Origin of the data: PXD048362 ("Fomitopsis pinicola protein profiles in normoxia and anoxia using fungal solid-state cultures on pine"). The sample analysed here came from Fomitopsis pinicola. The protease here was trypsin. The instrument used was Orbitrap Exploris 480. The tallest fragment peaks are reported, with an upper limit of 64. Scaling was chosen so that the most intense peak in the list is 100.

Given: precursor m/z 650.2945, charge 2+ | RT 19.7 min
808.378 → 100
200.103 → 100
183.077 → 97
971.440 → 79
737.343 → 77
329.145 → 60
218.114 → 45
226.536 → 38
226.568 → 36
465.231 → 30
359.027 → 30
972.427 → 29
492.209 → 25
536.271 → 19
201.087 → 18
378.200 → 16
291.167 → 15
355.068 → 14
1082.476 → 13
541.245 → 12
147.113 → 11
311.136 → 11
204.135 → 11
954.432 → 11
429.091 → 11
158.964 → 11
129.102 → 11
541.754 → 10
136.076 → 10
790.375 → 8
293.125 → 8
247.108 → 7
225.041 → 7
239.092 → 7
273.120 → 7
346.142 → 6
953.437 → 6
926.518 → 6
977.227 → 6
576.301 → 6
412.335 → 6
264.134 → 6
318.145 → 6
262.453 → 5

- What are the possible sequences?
  (ac)-SAQYASNASSSGK, very strong

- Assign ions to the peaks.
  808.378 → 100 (y9)
200.103 → 100 (internal-AQ)
183.077 → 97 (b2-H2O)
971.440 → 79 (y10)
737.343 → 77 (y8)
329.145 → 60 (b3)
218.114 → 45 (n/a)
226.536 → 38 (n/a)
226.568 → 36 (n/a)
465.231 → 30 (y5)
359.027 → 30 (n/a)
972.427 → 29 (n/a)
492.209 → 25 (b4)
536.271 → 19 (y6)
201.087 → 18 (b2)
378.200 → 16 (y4)
291.167 → 15 (y3)
355.068 → 14 (n/a)
1082.476 → 13 (y11-NH3)
541.245 → 12 (y11-H2O++)
147.113 → 11 (y1)
311.136 → 11 (b3-H2O)
204.135 → 11 (y2)
954.432 → 11 (n/a)
429.091 → 11 (n/a)
158.964 → 11 (n/a)
129.102 → 11 (y1-H2O)
541.754 → 10 (n/a)
136.076 → 10 (imm Y)
790.375 → 8 (y9-H2O)
293.125 → 8 (n/a)
247.108 → 7 (n/a)
225.041 → 7 (n/a)
239.092 → 7 (n/a)
273.120 → 7 (internal-ASN)
346.142 → 6 (n/a)
953.437 → 6 (y10-H2O)
926.518 → 6 (n/a)
977.227 → 6 (n/a)
576.301 → 6 (n/a)
412.335 → 6 (n/a)
264.134 → 6 (n/a)
318.145 → 6 (n/a)
262.453 → 5 (n/a)

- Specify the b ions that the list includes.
  b2, b3 and b4.

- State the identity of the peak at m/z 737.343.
  The identity of the m/z 737.343 peak is y8: the last 8 residues (SNASSSGK), charge 1+.

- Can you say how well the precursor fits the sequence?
  From the calculated m/z, 650.2942, an error of +0.4 ppm follows.